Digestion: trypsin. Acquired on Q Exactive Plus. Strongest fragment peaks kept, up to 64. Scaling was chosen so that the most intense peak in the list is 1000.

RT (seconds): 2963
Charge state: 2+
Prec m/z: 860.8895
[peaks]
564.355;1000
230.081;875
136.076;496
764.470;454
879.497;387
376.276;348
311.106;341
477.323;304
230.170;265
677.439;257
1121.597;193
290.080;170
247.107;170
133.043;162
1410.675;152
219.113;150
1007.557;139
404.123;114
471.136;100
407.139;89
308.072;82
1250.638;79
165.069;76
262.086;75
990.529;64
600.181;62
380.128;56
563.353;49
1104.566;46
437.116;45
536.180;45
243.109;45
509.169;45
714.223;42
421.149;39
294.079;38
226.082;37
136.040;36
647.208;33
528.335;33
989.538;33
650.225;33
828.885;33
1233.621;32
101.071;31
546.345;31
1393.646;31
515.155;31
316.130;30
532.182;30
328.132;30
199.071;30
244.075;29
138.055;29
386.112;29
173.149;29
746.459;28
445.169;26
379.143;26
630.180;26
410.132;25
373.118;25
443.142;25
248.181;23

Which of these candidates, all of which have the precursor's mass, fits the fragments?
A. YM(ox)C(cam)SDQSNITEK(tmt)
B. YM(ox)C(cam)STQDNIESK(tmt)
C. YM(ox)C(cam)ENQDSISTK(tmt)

The answer is C. How many b and y ions does each candidate match? 5 for A, 5 for B and 14 for C.

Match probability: 99%
Interpreted peaks:
y3+	564.355
imm. Y	136.076
y5+	764.470
y6+	879.497
y1+	376.276
b2+	311.106
y2+	477.323
tag ion	230.170
y4+	677.439
y8+	1121.597
internal C(cam)E	290.080
b2-CH4SO+	247.107
imm. C(cam)	133.043
y10+	1410.675
y7+	1007.557
internal C(cam)EN	404.123
b3+	471.136
b3-CH4SO+	407.139
internal M(ox)C(cam)	308.072
y9+	1250.638
internal C(cam)E-CO	262.086
y7-NH3+	990.529
b4+	600.181
y8-NH3+	1104.566
internal M(ox)C(cam)E	437.116
b4-CH4SO+	536.180
internal NQ	243.109
b5+	714.223
y7-H2O+	989.538
b5-CH4SO+	650.225
parent-CH4SO++	828.885
y9-NH3+	1233.621
imm. Q	101.071
y3-H2O+	546.345
y10-NH3+	1393.646
internal C(cam)ENQ	532.182
internal C(cam)EN-H2O	386.112
y5-H2O+	746.459
internal NQDS	445.169
a3+	443.142